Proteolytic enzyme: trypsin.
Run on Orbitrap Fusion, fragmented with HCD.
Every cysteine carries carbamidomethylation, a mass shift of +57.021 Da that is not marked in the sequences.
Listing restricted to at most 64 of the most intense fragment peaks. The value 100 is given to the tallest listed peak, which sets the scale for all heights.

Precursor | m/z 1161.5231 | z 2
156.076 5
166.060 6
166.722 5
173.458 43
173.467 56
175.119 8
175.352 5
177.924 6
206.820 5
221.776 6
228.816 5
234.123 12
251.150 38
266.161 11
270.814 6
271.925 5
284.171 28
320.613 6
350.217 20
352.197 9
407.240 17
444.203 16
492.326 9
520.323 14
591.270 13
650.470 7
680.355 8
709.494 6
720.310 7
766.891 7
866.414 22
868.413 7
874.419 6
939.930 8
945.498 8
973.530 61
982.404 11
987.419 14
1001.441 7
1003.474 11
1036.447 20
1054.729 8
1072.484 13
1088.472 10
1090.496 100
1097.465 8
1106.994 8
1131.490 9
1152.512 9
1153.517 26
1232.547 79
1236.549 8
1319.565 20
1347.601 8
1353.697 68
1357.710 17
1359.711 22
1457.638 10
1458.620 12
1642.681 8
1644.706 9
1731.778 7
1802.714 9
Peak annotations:
1090.496	y9
1232.547	b12
251.150	b2
284.171	y2
866.414	b8
350.217	b3
1036.447	y19^2+
1319.565	y12
407.240	b4
444.203	y3
520.323	b5
591.270	y4
1072.484	y9-H2O
266.161	y2-H2O
1003.474	b9
1088.472	b20^2+
492.326	a5
1152.512	parent-H2O^2+
1802.714	y16
680.355	b6
1642.681	y15
939.930	b18^2+
1731.778	b17
720.310	y5
Call: LHVGICGEHGGDPSSVEFCHK
Chance of being right: 99%
Modified residues: only the fixed ones
Formula: C98H148N30O32S2
Theoretical neutral mass: 2321.0317 Da
Explained intensity: 48%
Bond coverage: 13 of 20
Precursor neutral mass: 2321.032 Da
Stretches of unproven order: L1-H2, G7-E8, G10-D12, P13-V16